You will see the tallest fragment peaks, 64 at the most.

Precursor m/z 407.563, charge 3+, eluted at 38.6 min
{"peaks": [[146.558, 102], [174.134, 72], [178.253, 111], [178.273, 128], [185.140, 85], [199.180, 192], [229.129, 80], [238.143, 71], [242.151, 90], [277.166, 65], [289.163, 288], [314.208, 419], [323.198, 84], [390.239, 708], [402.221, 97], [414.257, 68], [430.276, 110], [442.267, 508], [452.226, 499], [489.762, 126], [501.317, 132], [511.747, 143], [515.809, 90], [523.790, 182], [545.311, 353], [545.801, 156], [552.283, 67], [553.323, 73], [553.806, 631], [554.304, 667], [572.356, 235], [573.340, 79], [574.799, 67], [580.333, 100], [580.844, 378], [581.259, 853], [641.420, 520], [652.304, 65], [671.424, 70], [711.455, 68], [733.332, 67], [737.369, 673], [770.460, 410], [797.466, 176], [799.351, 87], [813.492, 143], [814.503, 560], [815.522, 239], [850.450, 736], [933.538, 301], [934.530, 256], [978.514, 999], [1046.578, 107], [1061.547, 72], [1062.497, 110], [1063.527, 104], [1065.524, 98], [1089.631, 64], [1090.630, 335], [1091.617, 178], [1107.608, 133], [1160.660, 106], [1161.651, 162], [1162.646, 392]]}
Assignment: DRYERLQKI
Match confidence: 99%
Lower-ranked matches: none found
Monoisotopic mass: 1219.6673 Da; Share of listed intensity explained: 51%; Backbone bonds with an ion: 8 of 8; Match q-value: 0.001; Protein: CTP synthase 2 (CTPS2, Q9NRF8); Protein positions: 290-298; Taxon: Homo sapiens; Precursor neutral mass: 1219.667 Da; Order taken from the database: none
Assignments:
m/z 242.151: internal LQ
m/z 289.163: c2
m/z 452.226: c3
m/z 489.762: c7^2
m/z 545.311: z8^2
m/z 553.323: y8^2
m/z 553.806: c8^2
m/z 554.304: c8^2 13C
m/z 581.259: c4
m/z 641.420: z5
m/z 737.369: c5
m/z 770.460: z6
m/z 850.450: c6
m/z 933.538: z7
m/z 934.530: z7+1
m/z 978.514: c7
m/z 1089.631: z8
m/z 1090.630: z8+1

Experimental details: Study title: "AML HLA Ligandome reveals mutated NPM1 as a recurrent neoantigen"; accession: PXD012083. Source species: Homo sapiens. Experimental condition: clinical group: acute myeloid leukemia; extract: HLA-bound peptides (immunoprecipitation). Digestion protocol: none (no protease). Fragmentation used: EThcD.